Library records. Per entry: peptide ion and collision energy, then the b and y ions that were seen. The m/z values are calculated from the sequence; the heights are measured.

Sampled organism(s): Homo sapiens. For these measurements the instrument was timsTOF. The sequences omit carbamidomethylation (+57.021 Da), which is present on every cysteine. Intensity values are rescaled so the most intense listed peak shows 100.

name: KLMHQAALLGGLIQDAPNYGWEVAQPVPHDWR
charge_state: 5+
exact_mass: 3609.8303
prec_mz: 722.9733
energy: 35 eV
m_z: [361.198,447.255,453.733,476.225,532.308,560.818,602.815,638.344,667.336,673.902,710.337,780.419,788.886,795.445,830.964,906.458,975.966,1068.998,1105.554,1120.630,1233.714]
intensity: [62,98,81,47,75,98,100,31,72,50,46,58,64,62,67,22,65,72,53,32,55]
assignment: ["y2","b8^2","y7^2","y3","b10^2","b11^2","y10^2","b5","y11^2","b13^2","y5","b7","y13^2","b15^2","b16^2","y7","y16^2","y18^2","y9","b11","b12"]

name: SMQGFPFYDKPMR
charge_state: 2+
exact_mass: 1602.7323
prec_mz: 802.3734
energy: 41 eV
m_z: [347.138,403.212,404.160,531.307,551.228,646.334,648.281,809.397,956.466,1053.519,1200.587,1257.609]
intensity: [39,77,26,10,70,44,21,72,35,100,72,15]
assignment: ["b3","y3","b4","y4","b5","y5","b6","y6","y7","y8","y9","y10"]

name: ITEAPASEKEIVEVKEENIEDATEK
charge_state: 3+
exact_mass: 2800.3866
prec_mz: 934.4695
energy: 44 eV
m_z: [344.182,415.219,448.240,512.271,563.267,589.265,653.312,692.310,702.846,748.896,767.368,799.383,805.394,919.437,927.478,937.965,941.986,999.007,1002.013,1048.479,1056.521,1066.534,1145.568,1169.605,1177.522,1194.095,1229.613,1268.673,1294.135,1305.617,1328.148,1344.659,1397.716,1533.728,1632.796]
intensity: [61,41,37,35,27,32,41,22,35,32,54,50,26,17,26,19,24,29,16,24,5,28,23,27,11,100,4,28,47,4,13,23,5,13,21]
assignment: ["b3","b4","y4","b5","y5","y10^2","y11^2","y6","y12^2","b14^2","y13^2","b8","y7","y8","b9","y16^2","b17^2","b18^2","y17^2","y9","b10","y18^2","y20^2","b11","y10","y21^2","y22^2","b12","y23^2","y11","b24^2","y24^2","b13","y13","y14"]

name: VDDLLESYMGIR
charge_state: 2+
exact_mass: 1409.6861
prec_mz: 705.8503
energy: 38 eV
m_z: [330.130,443.214,476.265,556.298,639.328,685.340,726.360,855.403,935.436,968.487,1081.571,1196.598,1311.625]
intensity: [82,72,74,61,20,68,69,100,20,54,32,37,44]
assignment: ["b3","b4","y4","b5","y5","b6","y6","y7","b8","y8","y9","y10","y11"]

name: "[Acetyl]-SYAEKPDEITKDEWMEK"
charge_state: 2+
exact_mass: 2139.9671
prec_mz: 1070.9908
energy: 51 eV
m_z: [293.113,364.150,407.196,493.193,621.288,833.368,837.345,1176.542]
intensity: [94,100,96,63,51,42,58,24]
assignment: ["b2","b3","y3","b4","b5","b7","y6","b10"]

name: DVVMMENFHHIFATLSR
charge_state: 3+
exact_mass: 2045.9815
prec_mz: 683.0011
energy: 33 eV
m_z: [215.103,314.171,476.283,547.320,671.854,677.308,694.388,736.376,801.896,807.472,867.416,916.950,944.531,1081.590]
intensity: [96,63,37,33,84,51,98,100,59,27,73,52,32,30]
assignment: ["b2","b3","y4","y5","y11^2","b11^2","y6","y12^2","y13^2","y7","y14^2","y15^2","y8","y9"]

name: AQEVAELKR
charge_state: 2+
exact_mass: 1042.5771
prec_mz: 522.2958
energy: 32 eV
m_z: [303.214,329.146,416.298,428.214,499.251,545.341,616.378,715.446,844.489,972.547]
intensity: [22,27,17,24,18,28,84,100,85,19]
assignment: ["y2","b3","y3","b4","b5","y4","y5","y6","y7","y8"]

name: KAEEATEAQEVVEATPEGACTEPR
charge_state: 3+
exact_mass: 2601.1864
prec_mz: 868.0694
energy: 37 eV
m_z: [272.172,458.225,479.727,502.262,508.727,529.262,544.249,559.251,593.783,594.769,630.309,643.317,662.293,707.838,708.825,733.330,743.357,759.352,958.448,1016.447,1087.490,1117.494,1186.559,1188.531,1285.627,1317.574,1416.642,1586.754]
intensity: [29,24,25,27,67,40,38,33,66,29,24,34,30,30,22,38,44,10,28,100,16,17,6,20,22,4,55,19]
assignment: ["y2","b4","b9^2","y4","y9^2","b5","b10^2","y10^2","b11^2","y11^2","b6","b12^2","y5","b13^2","y13^2","y6","b14^2","b7","b9","y9","b10","y10","b11","y11","b12","y12","y13","b15"]

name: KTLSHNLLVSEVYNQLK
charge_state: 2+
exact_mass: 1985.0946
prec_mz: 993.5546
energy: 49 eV
m_z: [502.298,567.325,665.362,681.368,764.430,794.452,907.536,980.505,1192.657]
intensity: [19,67,68,29,20,100,13,79,46]
assignment: ["y4","b5","y5","b6","y6","b7","b8","y8","y10"]

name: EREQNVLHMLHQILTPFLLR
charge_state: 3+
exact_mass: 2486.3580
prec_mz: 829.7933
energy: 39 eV
m_z: [401.287,503.757,569.277,619.374,645.408,694.349,746.456,758.378,809.966,814.920,859.540,869.448,871.462,972.624,1100.683,1101.614,1237.742,1250.631,1350.826]
intensity: [52,80,90,72,48,100,93,79,64,75,92,63,47,37,96,85,8,79,27]
assignment: ["y3","b8^2","b9^2","y10^2","y5","b11^2","y6","b12^2","y13^2","b13^2","y7","b7","b14^2","y8","y9","y18^2","y10","b10","y11"]